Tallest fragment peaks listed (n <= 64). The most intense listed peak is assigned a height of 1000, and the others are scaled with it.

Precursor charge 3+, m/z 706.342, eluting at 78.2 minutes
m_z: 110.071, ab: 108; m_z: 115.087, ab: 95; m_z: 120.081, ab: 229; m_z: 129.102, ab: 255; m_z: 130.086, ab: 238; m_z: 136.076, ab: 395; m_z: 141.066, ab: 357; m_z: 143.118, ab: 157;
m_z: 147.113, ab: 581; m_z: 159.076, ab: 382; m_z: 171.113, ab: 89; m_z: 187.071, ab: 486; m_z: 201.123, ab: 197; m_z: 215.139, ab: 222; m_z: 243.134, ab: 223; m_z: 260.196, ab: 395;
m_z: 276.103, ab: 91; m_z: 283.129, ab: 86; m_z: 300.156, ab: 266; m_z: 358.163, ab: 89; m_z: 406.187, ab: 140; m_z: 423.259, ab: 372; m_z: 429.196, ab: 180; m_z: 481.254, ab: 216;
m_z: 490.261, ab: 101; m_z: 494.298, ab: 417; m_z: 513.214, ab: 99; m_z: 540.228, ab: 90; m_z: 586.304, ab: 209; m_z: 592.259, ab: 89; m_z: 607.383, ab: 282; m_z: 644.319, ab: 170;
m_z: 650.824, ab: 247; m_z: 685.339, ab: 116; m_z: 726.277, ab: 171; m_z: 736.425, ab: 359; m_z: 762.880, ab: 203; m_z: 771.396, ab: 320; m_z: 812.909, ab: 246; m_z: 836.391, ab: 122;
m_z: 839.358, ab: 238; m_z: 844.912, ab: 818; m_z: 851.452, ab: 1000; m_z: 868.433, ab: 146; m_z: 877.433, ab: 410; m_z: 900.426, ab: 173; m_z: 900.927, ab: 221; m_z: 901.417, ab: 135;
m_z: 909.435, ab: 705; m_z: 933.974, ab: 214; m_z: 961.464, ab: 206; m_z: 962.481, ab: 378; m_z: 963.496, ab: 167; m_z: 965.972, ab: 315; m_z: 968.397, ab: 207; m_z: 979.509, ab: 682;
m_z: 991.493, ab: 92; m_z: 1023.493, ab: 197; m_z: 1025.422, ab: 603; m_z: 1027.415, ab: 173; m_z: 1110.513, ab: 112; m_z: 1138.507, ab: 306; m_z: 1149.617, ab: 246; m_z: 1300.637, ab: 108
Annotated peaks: 147.113 y1, 260.196 y2, 423.259 y3, 494.298 y4, 607.383 y5, 736.425 y6, 851.452 y7, 979.509 y8, 490.261 y8^2, 1149.617 y10, 1300.637 y11, 650.824 y11^2, 771.396 y13^2, 844.912 y14^2, 909.435 y15^2, 965.972 y16^2, 644.319 y16^3, 1023.493 y17^2, 187.071 b2, 300.156 b3, 429.196 b4, 968.397 b8, 1025.422 b9, 1138.507 b10, 129.102 y1-18, 130.086 y1-17, 962.481 y8-17, 481.254 y8-18^2, 762.880 y13-17^2, 812.909 y14-64^2, 877.433 y15-64^2, 900.426 y15-18^2, 900.927 y15-17^2, 933.974 y16-64^2, 991.493 y17-64^2, 159.076 a2, 1110.513 a10, 143.118 internal GL-28, 171.113 internal GL, 215.139 internal LE-28, 243.134 internal LE, 276.103 internal M(+15.99)Q, 358.163 internal DLE, 136.076 immonium Y
Top candidate: ADLEM(+15.99)QIEGLQDELAYLK + a sodium ion in place of a proton (+21.982 Da) (site open)
Confidence: probable, 90%
Measured neutral mass: 2116.004 Da

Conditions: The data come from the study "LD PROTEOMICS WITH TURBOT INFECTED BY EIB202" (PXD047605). Species: Scophthalmus maximus. The proteins underwent trypsin digestion. Which instrument and fragmentation? Q Exactive HF and HCD.